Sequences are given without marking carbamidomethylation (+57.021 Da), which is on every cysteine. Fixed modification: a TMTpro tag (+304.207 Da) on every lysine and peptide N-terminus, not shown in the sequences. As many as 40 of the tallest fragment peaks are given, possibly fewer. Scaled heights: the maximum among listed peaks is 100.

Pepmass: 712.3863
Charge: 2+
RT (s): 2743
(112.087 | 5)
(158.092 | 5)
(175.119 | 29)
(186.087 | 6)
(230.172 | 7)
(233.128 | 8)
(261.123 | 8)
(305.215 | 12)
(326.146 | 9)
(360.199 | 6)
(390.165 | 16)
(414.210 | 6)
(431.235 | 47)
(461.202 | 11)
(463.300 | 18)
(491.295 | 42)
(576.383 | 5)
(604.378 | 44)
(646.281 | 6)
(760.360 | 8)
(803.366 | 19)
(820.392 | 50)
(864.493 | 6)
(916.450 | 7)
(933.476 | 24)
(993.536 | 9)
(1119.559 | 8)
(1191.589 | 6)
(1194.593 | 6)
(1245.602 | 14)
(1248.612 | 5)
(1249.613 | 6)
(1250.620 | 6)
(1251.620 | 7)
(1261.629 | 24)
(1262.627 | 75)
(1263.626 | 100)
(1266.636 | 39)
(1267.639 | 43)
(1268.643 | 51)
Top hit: WLPYEAGQR [99%]
Mods: only the fixed ones | Precursor mass error: +0.0 ppm | Explained intensity: 46% | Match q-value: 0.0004 | Protein: Desmoplakin (DSP, P15924) | Residues: 2717-2725 | Observed mass: 1422.758 Da | Residues the ladder does not order: P3-Y4, G7-Q8
Fragment annotation: 820.39 [y7] | 431.24 [y4] | 604.38 [b2] | 491.30 [b1] | 175.12 [y1] | 933.48 [y8] | 803.37 [y7-NH3] | 463.30 [a1] | 390.17 [int(PYE)] | 305.22 [tag ion] | 461.20 [int(PYEA)] | 993.54 [b5] | 916.45 [y8-NH3] | 414.21 [y4-NH3] | 646.28 [int(PYEAGQ)] | 360.20 [y3] | 864.49 [b4] | 158.09 [y1-NH3] | 112.09 [imm R-NH3] | 576.38 [a2]

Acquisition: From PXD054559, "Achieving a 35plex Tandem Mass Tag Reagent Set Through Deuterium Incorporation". Sampled organism(s): Homo sapiens. Sample conditions: material: cells. Proteolytic enzyme: trypsin. For these spectra the fragmentation method was HCD.